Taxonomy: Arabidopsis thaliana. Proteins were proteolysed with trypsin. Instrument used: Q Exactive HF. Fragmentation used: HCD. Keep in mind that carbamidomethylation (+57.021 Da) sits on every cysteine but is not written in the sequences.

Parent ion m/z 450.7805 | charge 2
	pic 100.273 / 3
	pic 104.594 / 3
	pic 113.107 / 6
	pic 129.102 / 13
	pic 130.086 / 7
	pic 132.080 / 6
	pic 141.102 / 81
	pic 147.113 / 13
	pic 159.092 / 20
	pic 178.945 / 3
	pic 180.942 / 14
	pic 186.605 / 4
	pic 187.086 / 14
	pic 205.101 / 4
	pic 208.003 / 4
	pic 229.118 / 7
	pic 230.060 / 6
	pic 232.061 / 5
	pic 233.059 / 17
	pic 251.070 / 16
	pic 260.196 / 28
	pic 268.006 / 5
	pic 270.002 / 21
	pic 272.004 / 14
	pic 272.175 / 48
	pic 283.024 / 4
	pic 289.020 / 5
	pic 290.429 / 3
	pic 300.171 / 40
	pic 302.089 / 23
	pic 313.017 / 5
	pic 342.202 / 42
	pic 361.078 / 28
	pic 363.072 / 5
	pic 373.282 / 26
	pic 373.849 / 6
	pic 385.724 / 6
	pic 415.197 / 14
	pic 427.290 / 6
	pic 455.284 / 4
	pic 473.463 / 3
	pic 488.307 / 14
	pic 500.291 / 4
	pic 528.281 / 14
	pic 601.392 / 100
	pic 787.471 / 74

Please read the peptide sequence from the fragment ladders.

At charge 2+, a precursor m/z of 450.7805 gives a neutral mass of 899.546 Da.

The y series goes from the C-terminus, and its starting value is water plus a proton (19.018):
y1 147.113: +128.095 = K
y2 260.196: +113.083 = L/I
y3 373.282: +113.086 = L/I
y4 488.307: +115.025 = D
y5 601.392: +113.085 = L/I
y6 787.471: +186.079 = W
MH+ exceeds the last y ion by 113.08, corresponding to L/I

b fragments, read from the N-terminus, starting with one proton (1.007):
b2 300.171: +299.164 = possibly L/I + W (order not shown)
b4 528.281: +228.110 = possibly D + L/I, or E + V, or M + P (order not shown)
Delta mass, final b ion to full peptide (MH+ minus water): 354.26 = a gap, not read here

The spectrum is assigned to IWLDLLK, calculated mass 899.548 Da. The mass differences alone cannot distinguish L from I.

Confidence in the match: 99%
Fragment annotation: 129.10 = y1-18; 130.09 = y1-17; 147.11 = y1; 159.09 = W immonium; 229.12 = internal-LD; 260.20 = y2; 272.18 = a2; 300.17 = b2; 342.20 = internal-LDL; 373.28 = y3; 385.72 = y6-17(2+); 415.20 = internal-WLD; 455.28 = internal-LDLL; 488.31 = y4; 528.28 = b4; 601.39 = y5; 787.47 = y6